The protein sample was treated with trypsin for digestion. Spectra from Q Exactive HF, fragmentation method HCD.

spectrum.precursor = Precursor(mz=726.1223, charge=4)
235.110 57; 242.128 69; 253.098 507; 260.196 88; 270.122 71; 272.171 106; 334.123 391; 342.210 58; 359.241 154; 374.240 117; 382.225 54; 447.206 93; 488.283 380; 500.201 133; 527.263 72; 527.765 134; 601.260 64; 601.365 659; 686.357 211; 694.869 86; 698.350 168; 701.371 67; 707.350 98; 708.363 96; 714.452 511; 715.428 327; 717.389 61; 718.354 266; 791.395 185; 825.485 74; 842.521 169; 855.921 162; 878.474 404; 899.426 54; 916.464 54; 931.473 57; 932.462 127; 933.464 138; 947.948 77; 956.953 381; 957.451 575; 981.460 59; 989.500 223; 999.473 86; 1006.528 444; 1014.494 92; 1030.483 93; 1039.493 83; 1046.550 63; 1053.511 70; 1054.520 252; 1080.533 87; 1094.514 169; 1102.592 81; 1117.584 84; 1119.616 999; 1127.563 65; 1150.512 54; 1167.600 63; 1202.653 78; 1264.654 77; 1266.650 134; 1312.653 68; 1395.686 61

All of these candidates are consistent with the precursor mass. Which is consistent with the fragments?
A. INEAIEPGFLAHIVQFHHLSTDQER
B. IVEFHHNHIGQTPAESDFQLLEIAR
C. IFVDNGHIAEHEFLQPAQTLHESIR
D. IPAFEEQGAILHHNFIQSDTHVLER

Choice B (IVEFHHNHIGQTPAESDFQLLEIAR). Per candidate, the matched b and y ions number 0 for A, 15 for B, 0 for C and 0 for D.

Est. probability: 99%
Fragment assignments: 359.241 [y3] | 488.283 [y4] | 601.365 [y5] | 714.452 [y6] | 842.521 [y7] | 1014.494 [b8] | 1127.563 [b9] | 1312.653 [b11] | 707.350 [b12 2+] | 791.395 [b14 2+] | 855.921 [b15 2+] | 899.426 [b16 2+] | 956.953 [b17 2+] | 1030.483 [b18 2+] | 1094.514 [b19 2+] | 342.210 [y3-NH3] | 825.485 [y7-NH3] | 1395.686 [b12-H2O] | 698.350 [b12-H2O 2+] | 947.948 [b17-H2O 2+] | 500.201 [internal-PAESD] | 957.451 [b17 2+ iso1]